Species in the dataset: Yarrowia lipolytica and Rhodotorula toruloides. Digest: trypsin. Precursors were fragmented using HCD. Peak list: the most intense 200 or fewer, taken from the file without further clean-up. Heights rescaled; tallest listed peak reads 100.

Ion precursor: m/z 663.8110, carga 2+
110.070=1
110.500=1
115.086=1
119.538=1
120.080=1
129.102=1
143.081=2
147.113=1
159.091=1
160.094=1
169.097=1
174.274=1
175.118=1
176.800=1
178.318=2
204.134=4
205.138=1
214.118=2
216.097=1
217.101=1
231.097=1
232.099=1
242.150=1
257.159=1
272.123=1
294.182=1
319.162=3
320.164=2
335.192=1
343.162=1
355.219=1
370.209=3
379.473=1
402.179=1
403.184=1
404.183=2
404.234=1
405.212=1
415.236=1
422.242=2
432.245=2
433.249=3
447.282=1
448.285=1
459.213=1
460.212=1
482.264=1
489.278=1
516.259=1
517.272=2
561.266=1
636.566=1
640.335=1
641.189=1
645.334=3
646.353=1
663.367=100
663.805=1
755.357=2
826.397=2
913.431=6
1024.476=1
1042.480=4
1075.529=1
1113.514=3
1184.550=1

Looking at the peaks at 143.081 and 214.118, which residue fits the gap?
Gap 71.037: alanine (A), residue mass 71.037.

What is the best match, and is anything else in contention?
1. AAAAESADSAFTSK [confident]

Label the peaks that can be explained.
147.11 is y1; 335.19 is y3; 482.26 is y4; 640.34 is y6; 755.36 is y7; 826.40 is y8; 913.43 is y9; 1042.48 is y10; 1113.51 is y11; 1184.55 is y12; 143.08 is b2; 214.12 is b3; 129.10 is y1-H2O; 1024.48 is y10-H2O; 115.09 is a2; 272.12 is int. AAE; 320.16 is int. AFT; 343.16 is int. AAAE; 120.08 is F immonium

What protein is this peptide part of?
DEAD/DEAH box helicase (AAT19DRAFT_8680, A0A2T0AHZ2, Rhodotorula toruloides), residues 1779 to 1792 (shared; other genes: 1).